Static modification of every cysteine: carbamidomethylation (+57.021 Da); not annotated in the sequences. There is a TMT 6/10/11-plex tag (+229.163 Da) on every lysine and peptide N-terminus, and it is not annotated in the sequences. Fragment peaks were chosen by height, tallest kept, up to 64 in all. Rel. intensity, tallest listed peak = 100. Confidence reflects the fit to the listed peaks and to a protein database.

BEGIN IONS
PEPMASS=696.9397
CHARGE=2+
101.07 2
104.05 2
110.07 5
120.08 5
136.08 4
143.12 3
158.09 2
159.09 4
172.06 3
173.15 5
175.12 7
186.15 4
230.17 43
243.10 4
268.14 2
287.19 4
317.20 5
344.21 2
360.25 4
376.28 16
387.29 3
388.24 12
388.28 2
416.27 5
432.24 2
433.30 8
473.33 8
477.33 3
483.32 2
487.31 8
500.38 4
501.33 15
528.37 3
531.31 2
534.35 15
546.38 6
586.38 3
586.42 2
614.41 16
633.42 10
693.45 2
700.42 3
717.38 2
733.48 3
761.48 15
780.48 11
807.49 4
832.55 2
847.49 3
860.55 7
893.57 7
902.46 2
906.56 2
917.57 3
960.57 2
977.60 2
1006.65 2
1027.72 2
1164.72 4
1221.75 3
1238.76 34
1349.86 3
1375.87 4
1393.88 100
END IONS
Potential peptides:
  SVAVNFLGK, fairly confident
Modified residues: only the fixed ones | Calculated mass: 1391.8542 Da | Mass error: +7.6 ppm | Matched intensity: 26% | Backbone bonds with an ion: 8 of 8 | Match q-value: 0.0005 | Organism: Cupriavidus necator
Ions assigned:
230.17,intact tag
376.28,y1
433.30,y2
487.31,b3
546.38,y3
317.20,b1
120.08,F immonium
416.27,b2
807.49,y5
700.42,b5
586.38,b4
528.37,y3-H2O
847.49,b6
906.56,y6
388.28,a2
977.60,y7
693.45,y4
960.57,b7

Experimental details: The sample derives from Cupriavidus necator H16. Sample conditions: strain: H16; material: cells. Peptides were generated by digestion with trypsin. Run on Q Exactive. Peaks come from MaxQuant's processed lists, in which most multiply charged fragments are given as 1+.